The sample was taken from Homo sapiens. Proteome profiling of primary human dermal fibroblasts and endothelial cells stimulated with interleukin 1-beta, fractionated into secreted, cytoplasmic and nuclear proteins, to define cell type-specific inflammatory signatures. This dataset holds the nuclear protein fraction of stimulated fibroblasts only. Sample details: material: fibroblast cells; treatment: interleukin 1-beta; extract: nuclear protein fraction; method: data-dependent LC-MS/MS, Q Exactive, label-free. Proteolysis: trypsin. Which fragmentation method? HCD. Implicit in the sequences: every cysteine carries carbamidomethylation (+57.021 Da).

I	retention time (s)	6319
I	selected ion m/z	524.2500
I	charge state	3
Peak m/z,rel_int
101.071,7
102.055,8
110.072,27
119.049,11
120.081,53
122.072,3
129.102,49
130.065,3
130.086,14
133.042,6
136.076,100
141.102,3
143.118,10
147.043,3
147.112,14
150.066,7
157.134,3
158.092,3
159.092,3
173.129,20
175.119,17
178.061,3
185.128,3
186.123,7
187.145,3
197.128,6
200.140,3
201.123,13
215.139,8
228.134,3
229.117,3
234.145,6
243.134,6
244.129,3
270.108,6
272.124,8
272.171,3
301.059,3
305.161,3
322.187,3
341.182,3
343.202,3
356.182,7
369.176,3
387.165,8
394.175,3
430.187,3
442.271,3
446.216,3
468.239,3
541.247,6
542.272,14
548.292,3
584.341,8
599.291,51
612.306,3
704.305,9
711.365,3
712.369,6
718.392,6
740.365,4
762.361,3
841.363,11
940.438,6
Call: YPN[Deamidated]GVVVHYFCSK 0.99
Mods: deamidation on N3 | Formula: C73H103N17O20S | Monoisotopic mass: 1569.7286 Da | Explained intensity: 52% | Cleavages seen: 7 of 12 | From protein: Vam6/Vps39-like protein (VPS39, Q96JC1) | Residues: 867-879
Peak annotations:
imm. Y	136.076
imm. F	120.081
y1-H2O	129.102
imm. H	110.072
y1	147.112
y1-NH3	130.086
y6	841.363
y5	704.305
int(N[Deamidated]GV)	272.124
imm. C(cam)	133.042
y4	541.247
y2	234.145
int(PN[Deamidated]G)	270.108
y7	940.438
b7-H2O	712.369
int(PN[Deamidated]GV)	369.176
y3	394.175